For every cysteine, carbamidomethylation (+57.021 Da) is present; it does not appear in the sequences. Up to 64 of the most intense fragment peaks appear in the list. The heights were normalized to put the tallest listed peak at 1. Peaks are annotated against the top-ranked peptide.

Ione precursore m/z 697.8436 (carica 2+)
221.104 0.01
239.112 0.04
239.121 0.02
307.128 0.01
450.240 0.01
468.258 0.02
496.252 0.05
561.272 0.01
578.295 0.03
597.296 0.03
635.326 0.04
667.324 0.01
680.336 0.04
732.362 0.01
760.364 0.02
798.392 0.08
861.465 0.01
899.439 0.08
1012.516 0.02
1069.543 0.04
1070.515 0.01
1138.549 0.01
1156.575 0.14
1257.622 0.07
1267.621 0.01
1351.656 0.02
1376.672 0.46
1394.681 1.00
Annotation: 578.30 y4 | 635.33 y5 +G | 798.39 y6 +Y | 899.44 y7 +T | 1012.52 y8 +L | 1069.54 y9 +G | 1156.58 y10 +S | 1257.62 y11 +T | 239.11 b2 +HT | 496.25 b5 +SGL | 597.30 b6 +T | 760.36 b7 +Y | 561.27 y4-NH3 | 1138.55 y10-H2O | 221.10 b2-H2O | 468.26 a5 | 732.36 a7 | 1394.68 p
Best candidate: HTSGLTYGFQQR
ID confidence: 0.99
Modified residues: none; Chemical formula: C61H91N19O19; Theoretical neutral mass: 1393.6739 Da; Error: -0.9 ppm; Matched intensity: 74%; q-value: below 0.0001; Source protein: Beta-lactamase family protein (CCNA_03294, A0A0H3CB89); Location: 134-145; Neutral mass: 1393.673 Da; Order not shown by the fragments: F9-R12

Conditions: In terms of species, the sample is from Caulobacter vibrioides NA1000. The sample: strain: NA1000; material: whole cells. The proteins were cleaved with trypsin. The peptides were measured on timsTOF Pro.